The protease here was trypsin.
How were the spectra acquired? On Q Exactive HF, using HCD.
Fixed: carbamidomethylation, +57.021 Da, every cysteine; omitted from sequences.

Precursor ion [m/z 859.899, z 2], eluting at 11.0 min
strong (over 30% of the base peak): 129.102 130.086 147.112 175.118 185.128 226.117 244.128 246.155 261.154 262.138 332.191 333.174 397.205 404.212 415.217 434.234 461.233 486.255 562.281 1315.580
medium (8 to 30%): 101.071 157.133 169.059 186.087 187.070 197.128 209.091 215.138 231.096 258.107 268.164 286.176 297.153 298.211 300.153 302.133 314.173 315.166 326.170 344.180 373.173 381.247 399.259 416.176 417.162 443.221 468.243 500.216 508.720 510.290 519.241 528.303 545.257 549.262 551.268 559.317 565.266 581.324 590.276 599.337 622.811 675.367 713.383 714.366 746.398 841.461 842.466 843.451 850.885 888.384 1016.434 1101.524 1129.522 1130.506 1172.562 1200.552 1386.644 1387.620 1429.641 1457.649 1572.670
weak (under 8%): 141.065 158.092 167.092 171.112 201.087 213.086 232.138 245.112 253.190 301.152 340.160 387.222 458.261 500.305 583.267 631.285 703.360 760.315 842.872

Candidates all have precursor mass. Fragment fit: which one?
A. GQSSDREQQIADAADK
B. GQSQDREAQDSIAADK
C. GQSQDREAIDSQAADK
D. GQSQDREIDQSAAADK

Answer: A
Matches among the b and y ions: 21 for A, 9 for B, 9 for C and 10 for D.

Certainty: firm, 99%
Ions assigned: 147.11 = y(1) | 262.14 = y(2) | 333.17 = y(3) | 404.21 = y(4) | 519.24 = y(5) | 590.28 = y(6) | 703.36 = y(7) | 622.81 = y(11)^2 | 186.09 = b(2) | 631.29 = b(6) | 760.32 = b(7) | 888.38 = b(8) | 1016.43 = b(9) | 508.72 = b(9)^2 | 1129.52 = b(10) | 565.27 = b(10)^2 | 1200.55 = b(11) | 1315.58 = b(12) | 1386.64 = b(13) | 1457.65 = b(14) | 1572.67 = b(15) | 129.10 = y(1)-H2O | 130.09 = y(1)-NH3 | 244.13 = y(2)-H2O | 245.11 = y(2)-NH3 | 315.17 = y(3)-H2O | 1429.64 = y(13)-NH3 | 169.06 = b(2)-NH3 | 500.22 = b(9)-NH3^2 | 158.09 = a(2) | 1101.52 = a(10) | 1172.56 = a(11) | 850.89 = precursor-H2O^2 | 258.11 = int(ADA) | 300.15 = int(IAD) | 101.07 = Imm-Q